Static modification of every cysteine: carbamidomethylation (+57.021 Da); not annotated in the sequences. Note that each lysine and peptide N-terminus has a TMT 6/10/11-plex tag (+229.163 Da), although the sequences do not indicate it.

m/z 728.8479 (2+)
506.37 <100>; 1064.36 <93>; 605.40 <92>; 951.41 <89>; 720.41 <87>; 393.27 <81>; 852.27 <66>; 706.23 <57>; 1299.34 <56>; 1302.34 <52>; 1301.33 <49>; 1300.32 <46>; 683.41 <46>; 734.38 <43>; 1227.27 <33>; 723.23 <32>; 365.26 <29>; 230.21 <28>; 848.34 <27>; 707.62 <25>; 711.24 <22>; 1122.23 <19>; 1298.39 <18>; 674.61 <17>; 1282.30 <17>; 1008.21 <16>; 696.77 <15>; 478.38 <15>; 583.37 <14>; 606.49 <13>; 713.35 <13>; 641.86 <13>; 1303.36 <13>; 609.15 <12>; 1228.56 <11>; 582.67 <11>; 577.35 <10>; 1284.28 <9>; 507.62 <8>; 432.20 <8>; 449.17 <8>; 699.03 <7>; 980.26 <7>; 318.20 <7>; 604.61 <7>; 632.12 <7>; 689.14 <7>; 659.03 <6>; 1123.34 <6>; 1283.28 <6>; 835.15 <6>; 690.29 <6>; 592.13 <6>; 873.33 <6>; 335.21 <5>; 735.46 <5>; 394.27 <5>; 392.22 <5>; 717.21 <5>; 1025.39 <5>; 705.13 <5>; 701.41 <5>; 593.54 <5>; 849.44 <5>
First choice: YLVENCNCR
Probability correct: 0.50
Also possible: YIVENCNCR, probability 0.50
Mass alone cannot separate the I and L versions.
Matched peaks for the first candidate:
506.37 <100> [b2]; 1064.36 <93> [y8]; 605.40 <92> [b3]; 951.41 <89> [y7]; 720.41 <87> [unknown]; 393.27 <81> [b1]; 852.27 <66> [y6]; 706.23 <57> [unknown]; 1299.34 <56> [unknown]; 1302.34 <52> [unknown]; 1301.33 <49> [unknown]; 1300.32 <46> [unknown]; 683.41 <46> [unknown]; 734.38 <43> [b4]; 1227.27 <33> [unknown]; 723.23 <32> [y5]; 365.26 <29> [a1]; 230.21 <28> [unknown]; 848.34 <27> [b5]; 707.62 <25> [unknown]; 711.24 <22> [unknown]; 1122.23 <19> [unknown]; 1298.39 <18> [unknown]; 674.61 <17> [unknown]; 1282.30 <17> [b8]; 1008.21 <16> [unknown]; 696.77 <15> [unknown]; 478.38 <15> [a2]; 583.37 <14> [unknown]; 606.49 <13> [b3 M+1]; 713.35 <13> [unknown]; 641.86 <13> [unknown]; 1303.36 <13> [unknown]; 609.15 <12> [y4]; 1228.56 <11> [unknown]; 582.67 <11> [unknown]; 577.35 <10> [a3]; 1284.28 <9> [unknown]; 507.62 <8> [unknown]; 432.20 <8> [y3-NH3]; 449.17 <8> [y3]; 699.03 <7> [unknown]; 980.26 <7> [unknown]; 318.20 <7> [y2-NH3]; 604.61 <7> [unknown]; 632.12 <7> [unknown]; 689.14 <7> [unknown]; 659.03 <6> [unknown]; 1123.34 <6> [unknown]; 1283.28 <6> [b8 M+1]; 835.15 <6> [y6-NH3]; 690.29 <6> [unknown]; 592.13 <6> [y4-NH3]; 873.33 <6> [unknown]; 335.21 <5> [y2]; 735.46 <5> [b4 M+1]; 394.27 <5> [b1 M+1]; 392.22 <5> [unknown]; 717.21 <5> [unknown]; 1025.39 <5> [unknown]; 705.13 <5> [y5-H2O]; 701.41 <5> [unknown]; 593.54 <5> [unknown]; 849.44 <5> [b5 M+1]

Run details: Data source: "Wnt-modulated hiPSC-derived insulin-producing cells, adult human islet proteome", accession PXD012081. Sample organism: Homo sapiens. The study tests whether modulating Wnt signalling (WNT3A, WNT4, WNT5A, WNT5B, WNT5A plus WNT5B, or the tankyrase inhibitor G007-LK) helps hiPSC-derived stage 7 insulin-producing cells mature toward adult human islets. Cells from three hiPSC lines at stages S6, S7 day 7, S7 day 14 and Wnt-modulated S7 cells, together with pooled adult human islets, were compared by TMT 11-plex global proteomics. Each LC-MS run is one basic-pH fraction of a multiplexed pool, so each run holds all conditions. Experimental condition: run type: fraction series; material: hiPSC-derived pancreatic endocrine cells and adult pancreatic islets (mixed in TMT pool); extract: basic pH reversed-phase peptide fraction. Digestion of the proteins employed trypsin. Peptides were fragmented with CID and the spectra were recorded on Orbitrap Fusion. Fragment tolerance: 0.5 m/z.